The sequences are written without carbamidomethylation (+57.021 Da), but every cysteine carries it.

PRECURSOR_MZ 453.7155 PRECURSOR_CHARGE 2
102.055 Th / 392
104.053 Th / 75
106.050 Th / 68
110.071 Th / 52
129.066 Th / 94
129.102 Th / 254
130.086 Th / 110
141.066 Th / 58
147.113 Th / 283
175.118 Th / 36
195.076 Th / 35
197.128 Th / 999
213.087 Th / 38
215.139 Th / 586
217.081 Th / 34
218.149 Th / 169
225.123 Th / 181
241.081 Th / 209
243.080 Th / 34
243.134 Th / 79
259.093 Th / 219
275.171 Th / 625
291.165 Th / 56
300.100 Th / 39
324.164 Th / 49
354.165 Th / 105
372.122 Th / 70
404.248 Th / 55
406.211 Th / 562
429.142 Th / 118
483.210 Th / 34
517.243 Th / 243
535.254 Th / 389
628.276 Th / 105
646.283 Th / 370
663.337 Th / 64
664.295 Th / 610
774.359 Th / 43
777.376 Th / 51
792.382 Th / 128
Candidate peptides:
  ELEEMGAK | 0.99
Mods: none
Formula: C37H63N9O15S
Theoretical neutral mass: 905.4164 Da
Precursor mass error: +0.0 ppm
Cleavages seen: 7 of 7
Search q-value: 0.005
What each peak is: 102.06 a1, 104.05 M immonium, 129.07 int GA, 129.10 y1-H2O, 130.09 y1-NH3, 147.11 y1, 215.14 a2, 218.15 y2, 225.12 b2-H2O, 241.08 int EE-H2O, 243.13 b2, 259.09 int EE, 275.17 y3, 354.17 b3-H2O, 406.21 y4, 483.21 b4-H2O, 517.24 y5-H2O, 535.25 y5, 646.28 y6-H2O, 664.30 y6, 777.38 y7

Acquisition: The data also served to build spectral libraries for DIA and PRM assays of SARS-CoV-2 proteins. Proteolysis was carried out with trypsin. Note that the instrument was Orbitrap Fusion Lumos.